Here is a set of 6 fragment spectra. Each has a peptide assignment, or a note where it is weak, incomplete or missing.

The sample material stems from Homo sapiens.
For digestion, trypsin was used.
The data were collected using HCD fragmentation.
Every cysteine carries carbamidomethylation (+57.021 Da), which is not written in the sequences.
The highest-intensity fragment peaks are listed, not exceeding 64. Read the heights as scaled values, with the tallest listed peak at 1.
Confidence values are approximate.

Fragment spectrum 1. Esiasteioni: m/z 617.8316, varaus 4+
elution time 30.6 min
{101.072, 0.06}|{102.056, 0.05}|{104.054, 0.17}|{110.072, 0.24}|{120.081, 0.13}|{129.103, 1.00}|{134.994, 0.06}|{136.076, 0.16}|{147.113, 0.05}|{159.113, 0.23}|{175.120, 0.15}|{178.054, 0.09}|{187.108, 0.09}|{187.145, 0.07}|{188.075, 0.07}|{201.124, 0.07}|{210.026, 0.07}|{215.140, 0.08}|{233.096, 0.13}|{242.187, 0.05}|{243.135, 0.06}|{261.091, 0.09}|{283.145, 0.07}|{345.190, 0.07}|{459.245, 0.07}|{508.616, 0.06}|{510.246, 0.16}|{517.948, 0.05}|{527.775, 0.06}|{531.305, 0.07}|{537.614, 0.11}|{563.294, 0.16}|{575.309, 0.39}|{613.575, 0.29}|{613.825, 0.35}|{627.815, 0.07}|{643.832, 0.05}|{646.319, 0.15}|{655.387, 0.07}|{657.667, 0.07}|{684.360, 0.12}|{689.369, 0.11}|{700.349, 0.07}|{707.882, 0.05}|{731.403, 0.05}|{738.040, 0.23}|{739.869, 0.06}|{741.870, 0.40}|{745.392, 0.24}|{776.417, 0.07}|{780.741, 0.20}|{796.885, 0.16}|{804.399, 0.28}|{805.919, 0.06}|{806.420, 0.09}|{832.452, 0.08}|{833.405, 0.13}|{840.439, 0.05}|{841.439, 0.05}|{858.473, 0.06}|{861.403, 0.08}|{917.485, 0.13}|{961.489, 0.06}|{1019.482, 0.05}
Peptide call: KKLEMDLKDLEAHIDSANKNR
ID confidence: 99%
Modified residues: none
Monoisotopic mass: 2467.2853 Da
Ion assignments:
175.120 → y1 +R
531.305 → y4 +NKN
689.369 → y6 +SA
345.190 → y6++
804.399 → y7 +D
917.485 → y8 +I
459.245 → y8++
527.775 → y9++ +H
563.294 → y10++ +A
627.815 → y11++ +E
684.360 → y12++ +L
741.870 → y13++ +D
805.919 → y14++ +K
537.614 → y14+++
575.309 → y15+++ +L
700.349 → y18+++ +EMD
738.040 → y19+++ +L
780.741 → y20+++ +K
129.103 → b2++ +KK
745.392 → b6
858.473 → b7 +L
707.882 → b12++
776.417 → b13++ +H
517.948 → b13+++
613.575 → prec-NH3++++
215.140 → int LE-CO
233.096 → int EM-CO
242.187 → int KL
243.135 → int LE
261.091 → int EM
102.056 → Imm-E
104.054 → Imm-M
110.072 → Imm-H
613.825 → prec-NH3++++ isotope
806.420 → y14++ isotope

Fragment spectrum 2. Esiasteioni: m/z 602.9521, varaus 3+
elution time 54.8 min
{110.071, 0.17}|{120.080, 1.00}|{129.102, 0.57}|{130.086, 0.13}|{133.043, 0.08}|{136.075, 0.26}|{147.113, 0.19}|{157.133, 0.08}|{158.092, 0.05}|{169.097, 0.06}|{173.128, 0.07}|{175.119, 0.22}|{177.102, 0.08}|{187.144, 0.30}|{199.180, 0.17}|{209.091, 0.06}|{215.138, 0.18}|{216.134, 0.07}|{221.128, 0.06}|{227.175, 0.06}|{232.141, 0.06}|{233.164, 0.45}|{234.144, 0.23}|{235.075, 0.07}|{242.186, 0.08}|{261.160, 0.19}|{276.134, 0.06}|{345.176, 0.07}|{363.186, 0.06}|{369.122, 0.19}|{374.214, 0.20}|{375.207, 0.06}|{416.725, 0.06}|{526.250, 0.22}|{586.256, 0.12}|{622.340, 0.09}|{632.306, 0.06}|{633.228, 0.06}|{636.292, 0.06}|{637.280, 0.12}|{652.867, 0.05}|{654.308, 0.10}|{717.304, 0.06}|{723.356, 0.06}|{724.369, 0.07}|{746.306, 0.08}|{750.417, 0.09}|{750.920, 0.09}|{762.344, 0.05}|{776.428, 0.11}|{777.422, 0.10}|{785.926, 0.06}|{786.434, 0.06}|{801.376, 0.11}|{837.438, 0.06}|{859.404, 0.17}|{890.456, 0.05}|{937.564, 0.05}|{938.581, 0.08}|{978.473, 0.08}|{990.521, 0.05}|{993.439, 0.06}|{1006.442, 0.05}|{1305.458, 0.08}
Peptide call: FLIKN(deam)CNDFQYESK
ID confidence: 50%
Not ruled out: FLIKNCN(deam)DFQYESK, probability 45%
The peaks do not settle the modification site.
Ion assignments for the leading candidate:
147.113 → y1 +K
234.144 → y2 +S
363.186 → y3 +E
526.250 → y4 +Y
654.308 → y5 +Q
801.376 → y6 +F
717.304 → y11++
261.160 → b2 +FL
129.102 → y1-H2O
130.086 → y1-NH3
216.134 → y2-H2O
345.176 → y3-H2O
636.292 → y5-H2O
637.280 → y5-NH3
233.164 → a2
199.180 → int LI-CO
227.175 → int LI
242.186 → int IK
276.134 → int FQ
120.080 → Imm-F
133.043 → Imm-C(cam)
136.075 → Imm-Y

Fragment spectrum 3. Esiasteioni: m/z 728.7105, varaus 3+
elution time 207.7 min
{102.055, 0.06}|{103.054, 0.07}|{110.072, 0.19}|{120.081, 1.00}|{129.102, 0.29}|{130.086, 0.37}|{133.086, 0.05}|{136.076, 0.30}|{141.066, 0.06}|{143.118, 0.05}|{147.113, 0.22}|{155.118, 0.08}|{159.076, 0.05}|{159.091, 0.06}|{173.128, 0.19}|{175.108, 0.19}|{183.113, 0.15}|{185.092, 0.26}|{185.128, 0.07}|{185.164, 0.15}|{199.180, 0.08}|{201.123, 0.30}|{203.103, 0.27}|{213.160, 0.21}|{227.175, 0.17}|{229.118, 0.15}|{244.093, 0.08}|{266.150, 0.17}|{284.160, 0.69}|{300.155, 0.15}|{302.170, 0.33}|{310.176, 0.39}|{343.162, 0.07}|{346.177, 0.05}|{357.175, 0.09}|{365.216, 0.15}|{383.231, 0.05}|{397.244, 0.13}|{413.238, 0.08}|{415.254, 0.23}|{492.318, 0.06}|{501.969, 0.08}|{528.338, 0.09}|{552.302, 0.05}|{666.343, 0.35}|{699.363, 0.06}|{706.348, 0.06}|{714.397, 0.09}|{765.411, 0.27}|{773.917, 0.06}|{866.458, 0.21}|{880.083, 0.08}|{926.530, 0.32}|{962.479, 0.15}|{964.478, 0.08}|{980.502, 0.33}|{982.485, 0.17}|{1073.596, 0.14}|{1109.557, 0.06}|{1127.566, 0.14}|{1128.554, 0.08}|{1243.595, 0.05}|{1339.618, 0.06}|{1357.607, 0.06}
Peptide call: TTVLLADINDFNTVNEIYK at M+1
ID confidence: 55%
Not ruled out: TTVLLADIN(deam)DFNTVNEIYK, probability 30%
The 1 Da shift has two readings: isotope or deamidation.
Ion assignments for the leading candidate:
147.113 → y1 +K
310.176 → y2 +Y
552.302 → y4 +EI
666.343 → y5 +N
765.411 → y6 +V
866.458 → y7 +T
980.502 → y8 +N
1127.566 → y9 +F
203.103 → b2 +TT
302.170 → b3 +V
415.254 → b4 +L
528.338 → b5 +L
714.397 → b7 +AD
129.102 → y1-H2O
130.086 → y1-NH3
1109.557 → y9-H2O
1339.618 → y11-NH3
185.092 → b2-H2O
284.160 → b3-H2O
397.244 → b4-H2O
175.108 → a2
173.128 → int TV-CO
183.113 → int TV-H2O
185.128 → int LA
185.164 → int VL-CO
199.180 → int LL-CO
201.123 → int TV
213.160 → int VL
227.175 → int LL
229.118 → int DI
244.093 → int NE
300.155 → int LAD
343.162 → int DIN
357.175 → int NEI
413.238 → int LLAD
102.055 → Imm-E
120.081 → Imm-F
136.076 → Imm-Y

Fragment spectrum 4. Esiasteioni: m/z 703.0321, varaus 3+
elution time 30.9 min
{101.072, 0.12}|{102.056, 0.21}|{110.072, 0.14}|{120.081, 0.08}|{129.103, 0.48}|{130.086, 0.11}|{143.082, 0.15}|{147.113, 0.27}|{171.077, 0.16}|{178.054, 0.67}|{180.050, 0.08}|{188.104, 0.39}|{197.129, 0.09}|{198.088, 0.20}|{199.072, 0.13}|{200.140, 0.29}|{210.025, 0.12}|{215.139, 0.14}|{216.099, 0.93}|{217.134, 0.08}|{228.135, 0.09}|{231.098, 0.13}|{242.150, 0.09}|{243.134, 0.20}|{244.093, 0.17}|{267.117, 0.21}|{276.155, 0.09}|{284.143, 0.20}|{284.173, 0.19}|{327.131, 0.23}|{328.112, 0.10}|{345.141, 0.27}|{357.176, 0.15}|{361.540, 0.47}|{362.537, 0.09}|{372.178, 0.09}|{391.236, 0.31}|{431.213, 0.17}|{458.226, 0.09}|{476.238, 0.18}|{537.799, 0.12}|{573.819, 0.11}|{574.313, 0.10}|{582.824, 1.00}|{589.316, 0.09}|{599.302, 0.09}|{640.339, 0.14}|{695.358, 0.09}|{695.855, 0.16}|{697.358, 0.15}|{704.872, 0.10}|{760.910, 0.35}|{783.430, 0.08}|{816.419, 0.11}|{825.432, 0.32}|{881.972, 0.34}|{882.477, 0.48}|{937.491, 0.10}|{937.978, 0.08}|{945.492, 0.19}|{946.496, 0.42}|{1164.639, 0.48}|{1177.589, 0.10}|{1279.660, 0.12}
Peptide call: NTELELQDPGQVEKEIHK
ID confidence: 99%
Modified residues: none
Monoisotopic mass: 2106.0593 Da
Ion assignments:
147.113 → y1 +K
284.173 → y2 +H
1164.639 → y10
582.824 → y10++
1279.660 → y11 +D
640.339 → y11++
760.910 → y13++ +LQ
825.432 → y14++ +E
881.972 → y15++ +L
946.496 → y16++ +E
216.099 → b2 +NT
345.141 → b3 +E
458.226 → b4 +L
129.103 → y1-H2O
130.086 → y1-NH3
573.819 → y10-H2O++
574.313 → y10-NH3++
695.358 → y12-H2O++
695.855 → y12-NH3++
816.419 → y14-H2O++
937.491 → y16-H2O++
937.978 → y16-NH3++
198.088 → b2-H2O
199.072 → b2-NH3
327.131 → b3-H2O
328.112 → b3-NH3
188.104 → a2
697.358 → prec-NH3+++
200.140 → int QV-CO
215.139 → int EL-CO
228.135 → int QV
231.098 → int TE
242.150 → int LQ
243.134 → int EL
244.093 → int QD
357.176 → int LQD
372.178 → int ELE
101.072 → Imm-Q
102.056 → Imm-E
110.072 → Imm-H
882.477 → y15++ isotope

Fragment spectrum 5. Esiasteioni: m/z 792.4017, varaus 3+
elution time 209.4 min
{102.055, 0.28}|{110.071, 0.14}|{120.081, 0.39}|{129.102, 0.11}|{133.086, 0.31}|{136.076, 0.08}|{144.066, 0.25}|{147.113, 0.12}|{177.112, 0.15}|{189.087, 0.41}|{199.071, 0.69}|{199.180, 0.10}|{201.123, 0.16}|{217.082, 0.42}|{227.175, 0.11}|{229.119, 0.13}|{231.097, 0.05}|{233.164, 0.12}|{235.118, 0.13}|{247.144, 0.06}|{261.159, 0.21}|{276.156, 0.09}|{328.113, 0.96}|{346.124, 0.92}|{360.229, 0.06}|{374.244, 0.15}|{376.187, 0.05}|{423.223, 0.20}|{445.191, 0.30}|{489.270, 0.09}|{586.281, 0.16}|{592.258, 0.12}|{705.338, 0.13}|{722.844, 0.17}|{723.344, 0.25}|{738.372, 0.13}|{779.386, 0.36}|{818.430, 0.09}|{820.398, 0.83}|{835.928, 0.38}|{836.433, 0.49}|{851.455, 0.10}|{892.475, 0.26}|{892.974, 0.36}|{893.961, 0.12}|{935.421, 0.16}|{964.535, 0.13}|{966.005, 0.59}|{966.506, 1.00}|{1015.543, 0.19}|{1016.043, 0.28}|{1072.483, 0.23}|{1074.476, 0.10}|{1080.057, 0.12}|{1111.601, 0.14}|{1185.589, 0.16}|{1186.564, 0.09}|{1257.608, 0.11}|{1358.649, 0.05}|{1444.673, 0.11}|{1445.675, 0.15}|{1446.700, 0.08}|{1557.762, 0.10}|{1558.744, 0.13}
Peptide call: DTEVFLILSTALHDPHYFEK
ID confidence: 99%
Modified residues: none
Monoisotopic mass: 2374.1845 Da
Ion assignments:
147.113 → y1 +K
276.156 → y2 +E
423.223 → y3 +F
586.281 → y4 +Y
723.344 → y5 +H
820.398 → y6 +P
935.421 → y7 +D
1072.483 → y8 +H
1444.673 → y12
722.844 → y12++
1557.762 → y13 +L
779.386 → y13++
835.928 → y14++ +I
892.475 → y15++ +L
966.005 → y16++ +F
1015.543 → y17++ +V
1080.057 → y18++ +E
217.082 → b2 +DT
346.124 → b3 +E
445.191 → b4 +V
592.258 → b5 +F
705.338 → b6 +L
818.430 → b7 +I
129.102 → y1-H2O
199.071 → b2-H2O
328.113 → b3-H2O
189.087 → a2
199.180 → int LI-CO
201.123 → int LS
227.175 → int LI
229.119 → int EV
231.097 → int TE
233.164 → int FL-CO
235.118 → int PH
247.144 → int VF
261.159 → int FL
360.229 → int VFL
374.244 → int FLI
376.187 → int EVF
489.270 → int EVFL
102.055 → Imm-E
110.071 → Imm-H
120.081 → Imm-F
136.076 → Imm-Y
836.433 → y14++ isotope
892.974 → y15++ isotope
966.506 → y16++ isotope
1016.043 → y17++ isotope
1445.675 → y12 isotope

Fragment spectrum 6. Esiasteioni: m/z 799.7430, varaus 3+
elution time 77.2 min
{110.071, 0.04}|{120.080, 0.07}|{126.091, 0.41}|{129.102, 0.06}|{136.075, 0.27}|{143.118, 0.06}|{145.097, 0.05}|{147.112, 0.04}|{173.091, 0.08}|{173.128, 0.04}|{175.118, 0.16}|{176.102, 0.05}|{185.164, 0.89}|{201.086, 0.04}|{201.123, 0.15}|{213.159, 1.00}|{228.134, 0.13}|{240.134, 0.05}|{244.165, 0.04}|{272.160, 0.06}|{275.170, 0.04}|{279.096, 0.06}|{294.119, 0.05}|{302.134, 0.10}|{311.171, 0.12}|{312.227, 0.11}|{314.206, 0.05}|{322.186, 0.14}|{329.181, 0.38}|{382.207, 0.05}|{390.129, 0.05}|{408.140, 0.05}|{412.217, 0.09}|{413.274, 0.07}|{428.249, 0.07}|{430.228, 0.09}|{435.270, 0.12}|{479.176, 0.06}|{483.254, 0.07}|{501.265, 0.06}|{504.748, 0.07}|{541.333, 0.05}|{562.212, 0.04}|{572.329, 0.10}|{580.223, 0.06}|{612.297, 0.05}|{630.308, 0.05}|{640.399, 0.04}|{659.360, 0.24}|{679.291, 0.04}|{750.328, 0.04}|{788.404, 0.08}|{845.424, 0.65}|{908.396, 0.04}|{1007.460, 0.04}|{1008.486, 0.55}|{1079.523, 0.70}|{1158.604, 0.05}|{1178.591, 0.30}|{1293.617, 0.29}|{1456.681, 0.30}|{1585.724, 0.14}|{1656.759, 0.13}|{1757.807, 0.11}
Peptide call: VLVTGK(ac)TAEYDVAYGESHLFR
ID confidence: 95%
Modified residues: acetylation on K6
Monoisotopic mass: 2396.2012 Da
Ion assignments:
175.118 → y1 +R
322.186 → y2 +F
435.270 → y3 +L
572.329 → y4 +H
659.360 → y5 +S
788.404 → y6 +E
845.424 → y7 +G
1008.486 → y8 +Y
504.748 → y8++
1079.523 → y9 +A
1178.591 → y10 +V
1293.617 → y11 +D
1456.681 → y12 +Y
1585.724 → y13 +E
1656.759 → y14 +A
1757.807 → y15 +T
213.159 → b2 +VL
312.227 → b3 +V
413.274 → b4 +T
640.399 → b6 +GK(ac)
185.164 → a2
145.097 → int TA-CO
173.091 → int TA
173.128 → int VT-CO
201.086 → int AE
201.123 → int VT
228.134 → int GK(ac)
244.165 → int K(ac)T-CO
272.160 → int K(ac)T
279.096 → int YD
302.134 → int TAE
311.171 → int TGK(ac)-H2O
314.206 → int LVT
329.181 → int TGK(ac)
390.129 → int EYD-H2O
408.140 → int EYD
428.249 → int VTGK(ac)
430.228 → int TGK(ac)T
479.176 → int AEYD
110.071 → Imm-H
120.080 → Imm-F
126.091 → Imm-K(ac)-NH3
136.075 → Imm-Y
143.118 → Imm-K(ac)